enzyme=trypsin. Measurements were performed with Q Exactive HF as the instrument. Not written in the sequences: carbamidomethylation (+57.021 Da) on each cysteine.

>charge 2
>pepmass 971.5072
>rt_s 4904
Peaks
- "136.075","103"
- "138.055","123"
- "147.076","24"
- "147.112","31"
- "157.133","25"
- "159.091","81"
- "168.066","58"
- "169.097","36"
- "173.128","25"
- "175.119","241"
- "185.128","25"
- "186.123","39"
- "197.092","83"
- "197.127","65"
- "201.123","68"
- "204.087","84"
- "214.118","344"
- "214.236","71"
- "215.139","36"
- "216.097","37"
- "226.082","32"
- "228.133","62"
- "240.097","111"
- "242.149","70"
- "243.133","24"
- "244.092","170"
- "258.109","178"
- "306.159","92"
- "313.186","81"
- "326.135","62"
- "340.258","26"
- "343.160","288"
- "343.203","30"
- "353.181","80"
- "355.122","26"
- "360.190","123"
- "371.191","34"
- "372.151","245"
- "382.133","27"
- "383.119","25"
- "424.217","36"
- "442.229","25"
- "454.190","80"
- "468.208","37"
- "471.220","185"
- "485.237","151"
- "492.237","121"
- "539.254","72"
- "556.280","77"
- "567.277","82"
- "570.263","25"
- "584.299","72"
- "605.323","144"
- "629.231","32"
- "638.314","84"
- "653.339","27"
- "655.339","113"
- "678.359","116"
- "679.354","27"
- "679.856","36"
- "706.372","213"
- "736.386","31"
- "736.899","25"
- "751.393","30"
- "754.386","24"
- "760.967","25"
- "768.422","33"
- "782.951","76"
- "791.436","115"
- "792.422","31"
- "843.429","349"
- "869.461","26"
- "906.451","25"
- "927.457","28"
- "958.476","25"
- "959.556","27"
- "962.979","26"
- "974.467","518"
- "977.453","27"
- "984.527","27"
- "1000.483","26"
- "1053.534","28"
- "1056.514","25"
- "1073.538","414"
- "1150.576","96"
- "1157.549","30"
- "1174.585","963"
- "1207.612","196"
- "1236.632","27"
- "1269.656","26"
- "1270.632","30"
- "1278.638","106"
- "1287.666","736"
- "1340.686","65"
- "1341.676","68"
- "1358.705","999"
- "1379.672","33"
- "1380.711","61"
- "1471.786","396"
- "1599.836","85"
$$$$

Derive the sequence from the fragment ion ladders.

Precursor at m/z 971.5072 and 2+, hence neutral mass 1941.000 Da.

y ions read from the C-terminal end; the starting point is water plus a proton (19.018):
y1 175.119: +156.101 = R
y2 306.159: +131.040 = M
y3 492.237: +186.078 = W
y4 605.323: +113.086 = L/I
y5 706.372: +101.049 = T
y6 843.429: +137.057 = H
y7 974.467: +131.038 = M
y8 1073.538: +99.071 = V
y9 1174.585: +101.047 = T
y10 1287.666: +113.081 = L/I
y11 1358.705: +71.039 = A
y12 1471.786: +113.081 = L/I
y13 1599.836: +128.050 = Q
Final y -> MH+: 342.17 = a gap, perhaps R + W

Starting from a proton (1.007), the b series reads from the N-terminus:
b2 214.118: +213.111 = a gap, perhaps G + R, or N + V
b3 343.160: +129.042 = E
b4 471.220: +128.060 = Q
b5 584.299: +113.079 = L/I
b6 655.339: +71.040 = A
b7 768.422: +113.083 = L/I
b8 869.461: +101.039 = T
b 1236.632: +367.171 = residues not identified by this step

Putting the steps together: <gap 213.111>EQLALTVMHTLWMR. This is not a full sequence. Any L could be I.

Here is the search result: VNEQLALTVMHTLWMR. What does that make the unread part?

The gap of 213.111 is VN, calculated 213.111.
The peptide's calculated mass is 1940.996 Da.

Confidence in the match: near certain, 99%
Matched peaks:
157.133  internal-LA-CO
159.091  imm W
173.128  internal-TV-CO
175.119  y1
185.128  internal-LA
186.123  a2
197.092  b2-NH3
197.127  internal-LT-H2O
201.123  internal-TV
214.118  b2
215.139  internal-LT
216.097  internal-NE-CO
226.082  internal-NE-H2O
240.097  internal-EQ-H2O
242.149  internal-QL
244.092  internal-NE
258.109  internal-EQ
306.159  y2
313.186  internal-QLA
326.135  b3-NH3
343.160  b3
353.181  internal-EQL-H2O
371.191  internal-EQL
372.151  internal-NEQ
442.229  internal-EQLA
454.190  b4-NH3
471.220  b4
485.237  internal-NEQL
492.237  y3
567.277  b5-NH3
584.299  b5
605.323  y4
638.314  b6-NH3
655.339  b6
679.856  y11^2+
706.372  y5
751.393  b7-NH3
768.422  b7
843.429  y6
869.461  b8
962.979  parent-NH3^2+
974.467  y7
1056.514  y8-NH3
1073.538  y8
1157.549  y9-NH3
1174.585  y9
1236.632  b11
1269.656  y10-H2O
1270.632  y10-NH3
1287.666  y10
1340.686  y11-H2O
1341.676  y11-NH3
1358.705  y11
1471.786  y12
1599.836  y13